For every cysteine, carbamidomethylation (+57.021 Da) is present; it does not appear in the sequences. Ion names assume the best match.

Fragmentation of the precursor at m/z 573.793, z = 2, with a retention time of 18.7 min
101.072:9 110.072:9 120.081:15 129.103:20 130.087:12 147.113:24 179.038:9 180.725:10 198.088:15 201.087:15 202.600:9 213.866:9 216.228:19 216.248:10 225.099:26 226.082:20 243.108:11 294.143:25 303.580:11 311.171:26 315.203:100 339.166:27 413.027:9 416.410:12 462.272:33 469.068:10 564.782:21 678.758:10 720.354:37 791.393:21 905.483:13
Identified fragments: [(147.113, "y1 +K"), (315.203, "y3 +PA"), (462.272, "y4 +F"), (720.354, "y6 +EE"), (791.393, "y7 +A"), (243.108, "b2 +QN"), (129.103, "y1-H2O"), (130.087, "y1-NH3"), (225.099, "b2-H2O"), (226.082, "b2-NH3"), (339.166, "b3-NH3"), (101.072, "a1"), (564.782, "p-H2O 2+"), (201.087, "internal-AE"), (120.081, "imm F")]
Ranked matches:
  QNLAEEFPAK	near certain
Modified residues: none; Theoretical neutral mass: 1145.5717 Da; Matched intensity: 66%; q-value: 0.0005; Source protein: Large ribosomal subunit protein uL18 C-terminal eukaryotes domain-containing protein (H312_02061, A0A059F0M7); Taxon: Anncaliia algerae; Order not shown by the fragments: Q1-N2, P8-A9

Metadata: The analysed material came from Anncaliia algerae. The study sought new polar tube proteins of the microsporidian Anncaliia algerae. Polar tubes were purified from germinated spores, and their proteins were extracted in three ways (total extract, SDS extract, and sequential SDS then DTT extract) and identified by LC-MS/MS. Sample details: material: purified polar tubes from germinated spores; extract: sequential extract: 2.5% SDS, then 2.5% SDS with 100 mM DTT. Digestion: trypsin. Data were collected with HCD fragmentation on Q Exactive HF.